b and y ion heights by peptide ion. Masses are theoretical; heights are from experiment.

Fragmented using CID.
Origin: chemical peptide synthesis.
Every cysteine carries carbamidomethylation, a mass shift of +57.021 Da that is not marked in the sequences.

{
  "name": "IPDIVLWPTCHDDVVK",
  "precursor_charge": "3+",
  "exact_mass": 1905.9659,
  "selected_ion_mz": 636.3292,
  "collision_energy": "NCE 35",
  "data": [[211.144, 3, "b_2"], [326.171, 21, "b_3"], [345.250, 7, "y_3"], [436.700, 3, "y_7^2+"], [439.255, 10, "b_4"], [460.277, 3, "y_4"], [535.750, 41, "y_9^2+"], [538.324, 21, "b_5"], [575.304, 7, "y_5"], [628.790, 31, "y_10^2+"], [651.408, 7, "b_6"], [685.332, 38, "y_11^2+"], [712.362, 7, "y_6"], [724.356, 17, "b_12^2+"], [734.866, 76, "y_12^2+"], [781.869, 10, "b_13^2+"], [791.408, 31, "y_13^2+"], [831.403, 7, "b_14^2+"], [837.487, 10, "b_7"], [848.922, 83, "y_14^2+"], [872.393, 10, "y_7"], [880.937, 7, "b_15^2+"], [897.448, 100, "y_15^2+"], [973.441, 3, "y_8"], [1070.494, 31, "y_9"], [1256.573, 7, "y_10"]]
}

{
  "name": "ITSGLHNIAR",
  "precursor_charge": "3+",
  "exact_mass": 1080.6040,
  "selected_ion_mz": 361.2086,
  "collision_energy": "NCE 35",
  "data": [[175.119, 1, "y_1"], [215.139, 14, "b_2"], [305.675, 2, "y_5^2+"], [390.727, 4, "y_7^2+"], [434.243, 100, "y_8^2+"], [473.283, 2, "y_4"], [484.767, 57, "y_9^2+"]]
}

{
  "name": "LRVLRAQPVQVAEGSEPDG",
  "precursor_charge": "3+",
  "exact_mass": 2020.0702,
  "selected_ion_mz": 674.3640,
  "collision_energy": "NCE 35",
  "data": [[288.119, 15, "y_3"], [561.215, 2, "y_6"], [581.364, 3, "b_10^2+"], [630.899, 4, "b_11^2+"], [666.417, 5, "b_12^2+"], [690.258, 1, "y_7"], [730.938, 6, "b_13^2+"], [759.449, 3, "b_14^2+"], [761.295, 1, "y_8"], [802.965, 6, "b_15^2+"], [867.487, 100, "b_16^2+"]]
}

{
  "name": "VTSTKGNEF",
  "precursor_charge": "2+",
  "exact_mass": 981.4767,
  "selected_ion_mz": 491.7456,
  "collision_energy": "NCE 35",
  "data": [[166.086, 17, "y_1"], [201.123, 29, "b_2"], [295.129, 2, "y_2"], [344.685, 7, "b_7^2+"], [391.688, 12, "y_7^2+"], [409.172, 26, "y_3"], [442.211, 14, "y_8^2+"], [466.193, 7, "y_4"], [517.298, 5, "b_5"], [594.288, 7, "y_5"], [688.362, 5, "b_7"], [695.336, 7, "y_6"], [782.368, 100, "y_7"], [817.405, 33, "b_8"], [883.416, 7, "y_8"]]
}

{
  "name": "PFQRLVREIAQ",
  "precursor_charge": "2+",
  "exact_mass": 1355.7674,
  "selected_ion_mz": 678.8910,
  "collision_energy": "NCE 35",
  "data": [[218.114, 7, "y_2"], [245.128, 3, "b_2"], [321.690, 2, "b_5^2+"], [373.187, 4, "b_3"], [414.751, 1, "y_7^2+"], [449.275, 11, "b_7^2+"], [460.240, 4, "y_4"], [492.801, 4, "y_8^2+"], [513.796, 26, "b_8^2+"], [529.288, 12, "b_4"], [556.830, 12, "y_9^2+"], [570.338, 24, "b_9^2+"], [605.856, 100, "b_10^2+"], [616.341, 23, "y_5"], [630.365, 18, "y_10^2+"], [642.372, 13, "b_5"], [715.410, 9, "y_6"], [741.441, 10, "b_6"], [828.494, 15, "y_7"], [897.542, 7, "b_7"], [984.595, 2, "y_8"], [1026.584, 2, "b_8"], [1112.653, 2, "y_9"], [1139.668, 5, "b_9"], [1210.705, 19, "b_10"]]
}

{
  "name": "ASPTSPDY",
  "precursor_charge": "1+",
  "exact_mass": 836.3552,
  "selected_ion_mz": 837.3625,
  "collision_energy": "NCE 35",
  "data": [[394.161, 23, "y_3"], [444.209, 6, "b_5"], [481.193, 6, "y_4"], [656.289, 3, "b_7"], [679.293, 100, "y_6"]]
}